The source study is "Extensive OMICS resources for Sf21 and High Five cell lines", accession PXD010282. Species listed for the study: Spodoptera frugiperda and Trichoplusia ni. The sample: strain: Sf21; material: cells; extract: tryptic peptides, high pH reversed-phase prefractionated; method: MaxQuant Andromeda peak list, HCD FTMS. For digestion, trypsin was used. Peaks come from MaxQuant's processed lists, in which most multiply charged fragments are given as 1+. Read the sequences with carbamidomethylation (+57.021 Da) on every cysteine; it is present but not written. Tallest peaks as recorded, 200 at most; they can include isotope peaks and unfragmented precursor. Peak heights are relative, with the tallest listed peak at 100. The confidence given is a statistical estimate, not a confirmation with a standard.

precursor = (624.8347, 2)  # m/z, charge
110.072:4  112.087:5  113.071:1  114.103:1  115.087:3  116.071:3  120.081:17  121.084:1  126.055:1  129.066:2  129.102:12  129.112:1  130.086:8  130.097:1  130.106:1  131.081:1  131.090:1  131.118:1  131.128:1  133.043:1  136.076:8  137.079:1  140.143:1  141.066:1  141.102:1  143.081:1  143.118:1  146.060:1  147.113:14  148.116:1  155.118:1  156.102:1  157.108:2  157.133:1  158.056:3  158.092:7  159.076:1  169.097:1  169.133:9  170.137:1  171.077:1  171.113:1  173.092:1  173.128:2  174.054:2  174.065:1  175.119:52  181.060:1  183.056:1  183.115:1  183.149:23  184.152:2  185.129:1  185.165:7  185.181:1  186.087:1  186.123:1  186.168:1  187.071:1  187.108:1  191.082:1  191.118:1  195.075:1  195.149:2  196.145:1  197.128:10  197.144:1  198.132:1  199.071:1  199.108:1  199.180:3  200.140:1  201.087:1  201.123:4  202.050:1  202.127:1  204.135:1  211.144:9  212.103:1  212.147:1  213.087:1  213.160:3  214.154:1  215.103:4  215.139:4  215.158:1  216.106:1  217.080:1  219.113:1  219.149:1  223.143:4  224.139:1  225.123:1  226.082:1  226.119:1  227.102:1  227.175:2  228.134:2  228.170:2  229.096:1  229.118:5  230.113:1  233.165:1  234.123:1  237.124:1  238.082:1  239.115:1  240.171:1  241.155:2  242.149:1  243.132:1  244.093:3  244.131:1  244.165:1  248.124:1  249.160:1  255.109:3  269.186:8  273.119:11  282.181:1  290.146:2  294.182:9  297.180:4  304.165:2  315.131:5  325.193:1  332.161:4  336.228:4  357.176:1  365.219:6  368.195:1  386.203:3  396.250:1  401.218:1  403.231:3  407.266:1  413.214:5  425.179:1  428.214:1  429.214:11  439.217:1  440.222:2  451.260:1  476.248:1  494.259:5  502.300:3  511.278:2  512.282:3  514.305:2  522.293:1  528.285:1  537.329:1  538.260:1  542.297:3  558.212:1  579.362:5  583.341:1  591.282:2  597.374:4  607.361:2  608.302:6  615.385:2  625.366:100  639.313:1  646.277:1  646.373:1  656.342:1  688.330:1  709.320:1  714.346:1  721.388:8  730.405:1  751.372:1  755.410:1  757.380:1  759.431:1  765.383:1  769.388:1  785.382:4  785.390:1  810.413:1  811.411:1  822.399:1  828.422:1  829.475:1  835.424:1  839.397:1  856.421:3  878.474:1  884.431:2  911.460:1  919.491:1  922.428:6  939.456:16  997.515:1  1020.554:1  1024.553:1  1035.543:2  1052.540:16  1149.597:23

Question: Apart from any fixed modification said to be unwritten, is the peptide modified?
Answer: The answer is yes: dioxidation on W4.

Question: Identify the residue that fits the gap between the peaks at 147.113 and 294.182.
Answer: The gap amounts to 147.069; the matching residue is phenylalanine (F) at residue mass 147.068.

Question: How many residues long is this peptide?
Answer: Its length is 10 residues.

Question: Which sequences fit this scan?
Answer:
1) VPLW[Dioxidation]LNEAFK 0.90

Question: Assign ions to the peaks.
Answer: 147.11 y1, 294.18 y2, 365.22 y3, 494.26 y4, 608.30 y5, 721.39 y6, 939.46 y7, 1052.54 y8, 1149.60 y9, 197.13 b2, 528.29 b4, 755.41 b6, 129.10 y1-H2O, 130.09 y1-NH3, 476.25 y4-H2O, 591.28 y5-NH3, 922.43 y7-NH3, 169.13 a2, 315.13 int. NEA, 357.18 int. LNE, 428.21 int. LNEA, 429.21 int. PLW[Dioxidation], 542.30 int. PLW[Dioxidation]L, 656.34 int. PLW[Dioxidation]LN, 785.38 int. PLW[Dioxidation]LNE, 120.08 Imm-F, 121.08 Imm-F M+1, 148.12 y1 M+1, 170.14 a2 M+1, 198.13 b2 M+1

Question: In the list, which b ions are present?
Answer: b2, b4 and b6.

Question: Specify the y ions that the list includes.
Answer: y1, y2, y3, y4, y5, y6, y7, y8 and y9.

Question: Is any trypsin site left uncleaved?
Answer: None present.

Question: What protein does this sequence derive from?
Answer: SFRICE_031776 (SFRICE_031776, A0A2H1WF85, Spodoptera frugiperda), residues 174 to 183 (shared; other genes: 2).